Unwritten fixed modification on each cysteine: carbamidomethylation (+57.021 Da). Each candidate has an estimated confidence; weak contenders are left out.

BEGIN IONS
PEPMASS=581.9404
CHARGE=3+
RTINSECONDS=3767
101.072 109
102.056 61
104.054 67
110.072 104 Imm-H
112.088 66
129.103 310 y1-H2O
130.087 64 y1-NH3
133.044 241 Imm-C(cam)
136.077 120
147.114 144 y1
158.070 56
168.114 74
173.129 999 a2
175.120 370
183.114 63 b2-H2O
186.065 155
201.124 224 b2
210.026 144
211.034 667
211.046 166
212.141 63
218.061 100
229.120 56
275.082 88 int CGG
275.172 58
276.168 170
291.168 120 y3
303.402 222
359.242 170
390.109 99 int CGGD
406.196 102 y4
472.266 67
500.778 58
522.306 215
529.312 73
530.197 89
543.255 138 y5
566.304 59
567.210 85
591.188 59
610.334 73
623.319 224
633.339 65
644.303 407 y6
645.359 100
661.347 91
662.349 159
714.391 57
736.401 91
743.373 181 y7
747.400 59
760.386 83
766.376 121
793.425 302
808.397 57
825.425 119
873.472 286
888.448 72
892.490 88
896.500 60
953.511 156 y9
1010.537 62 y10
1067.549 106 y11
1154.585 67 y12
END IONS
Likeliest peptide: SICGGDSGGPLVTHDGSK - 0.99
Calculated mass: 1742.7894 Da; Share of listed intensity explained: 39%; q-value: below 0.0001; Order taken from the database: S1-I2, C3-D6, P10-L11, G16-S17

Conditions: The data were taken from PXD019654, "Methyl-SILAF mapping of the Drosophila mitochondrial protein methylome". The sample is from Drosophila melanogaster. Proteins were subjected to digestion with trypsin. Fragmentation used: HCD.